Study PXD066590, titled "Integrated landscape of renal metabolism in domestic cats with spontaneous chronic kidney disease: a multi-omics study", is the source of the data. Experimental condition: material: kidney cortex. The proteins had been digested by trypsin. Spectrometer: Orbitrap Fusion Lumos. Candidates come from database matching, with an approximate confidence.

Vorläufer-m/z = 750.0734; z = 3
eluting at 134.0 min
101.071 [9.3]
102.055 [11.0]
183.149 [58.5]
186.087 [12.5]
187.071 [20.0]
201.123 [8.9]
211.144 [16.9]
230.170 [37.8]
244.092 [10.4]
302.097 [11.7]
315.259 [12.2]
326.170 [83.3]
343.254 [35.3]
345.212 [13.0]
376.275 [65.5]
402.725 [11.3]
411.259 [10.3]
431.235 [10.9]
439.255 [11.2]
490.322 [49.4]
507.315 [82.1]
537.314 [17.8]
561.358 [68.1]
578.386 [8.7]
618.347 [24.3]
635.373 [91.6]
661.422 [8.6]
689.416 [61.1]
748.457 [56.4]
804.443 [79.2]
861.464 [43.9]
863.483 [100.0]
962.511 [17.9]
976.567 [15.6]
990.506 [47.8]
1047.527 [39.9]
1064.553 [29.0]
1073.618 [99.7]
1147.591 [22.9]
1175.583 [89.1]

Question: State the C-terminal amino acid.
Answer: K (lysine).

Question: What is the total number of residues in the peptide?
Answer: It has 16 residues.

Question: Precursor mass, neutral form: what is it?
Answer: 2247.198 Da, i.e. (m/z − 1.00728) × 3.

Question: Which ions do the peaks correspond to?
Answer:
m/z 376.275: y1
m/z 507.315: y2
m/z 635.373: y3
m/z 748.457: y4
m/z 863.483: y5
m/z 976.567: y6
m/z 1073.618: y7
m/z 537.314: y7(2+)
m/z 343.254: b1
m/z 490.322: b2
m/z 561.358: b3
m/z 689.416: b4
m/z 804.443: b5
m/z 861.464: b6
m/z 990.506: b7
m/z 1047.527: b8
m/z 1175.583: b9
m/z 618.347: y3-NH3
m/z 315.259: a1
m/z 661.422: a4
m/z 962.511: a7
m/z 1147.591: a9
m/z 183.149: internal-PI-CO
m/z 186.087: internal-GQ
m/z 187.071: internal-GE
m/z 211.144: internal-PI
m/z 244.092: internal-QD
m/z 302.097: internal-DGE
m/z 326.170: internal-PID
m/z 439.255: internal-PIDI
m/z 101.071: imm. Q
m/z 102.055: imm. E
m/z 230.170: whole tag

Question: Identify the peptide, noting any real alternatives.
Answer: {"(tmt)-IFAQDGEGQPIDIQMK(tmt)": "99%"}

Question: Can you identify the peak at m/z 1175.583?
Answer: m/z: 1175.583 | Ion: b9 | Description: the first 9 residues (IFAQDGEGQ), charge 1+